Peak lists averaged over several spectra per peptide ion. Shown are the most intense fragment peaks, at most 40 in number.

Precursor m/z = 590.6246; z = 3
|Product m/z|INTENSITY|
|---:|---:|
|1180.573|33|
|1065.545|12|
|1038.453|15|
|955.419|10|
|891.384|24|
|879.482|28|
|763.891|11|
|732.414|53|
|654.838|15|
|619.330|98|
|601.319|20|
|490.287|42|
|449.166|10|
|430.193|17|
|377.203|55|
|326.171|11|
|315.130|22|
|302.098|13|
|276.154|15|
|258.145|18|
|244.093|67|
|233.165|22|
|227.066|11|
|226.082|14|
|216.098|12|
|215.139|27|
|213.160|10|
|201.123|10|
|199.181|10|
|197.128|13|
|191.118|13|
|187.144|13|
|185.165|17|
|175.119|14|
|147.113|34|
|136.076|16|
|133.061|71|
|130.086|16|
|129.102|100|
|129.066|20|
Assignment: N[Deamidated]QAFKN[Deamidated]GEFIEITEK
Certainty: near certain, 99%
Modified residues: deamidation on N1 and deamidation on N6; Calculated mass: 1768.8519 Da; Explained intensity: 78%; Backbone bonds with an ion: 12 of 14; Source protein: Alkyl hydroperoxide reductase C (ahpC, P0AE08); Position in protein: 13-27; Taxon: Escherichia coli
Peak identities: y1-H2O = 129.102, y1-NH3 = 130.086, y1 = 147.113, int. IT-CO = 187.144, int. IT-H2O = 197.128, int. IT = 215.139, a2 = 216.098, b2-H2O = 226.082, b2-NH3 = 227.066, b2 = 244.093, y2-H2O = 258.145, y2 = 276.154, int. N[Deamidated]GE = 302.098, b3 = 315.130, y3 = 377.203, int. KN[Deamidated]GE = 430.193, int. N[Deamidated]GEF = 449.166, y4 = 490.287, y5-H2O = 601.319, y5 = 619.330, y11++ = 654.838, y6 = 732.414, y13++ = 763.891, y7 = 879.482, b8 = 891.384, b9 = 1038.453, y9 = 1065.545, y10 = 1180.573

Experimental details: Origin (species): Escherichia coli. Fragment ions were generated by HCD.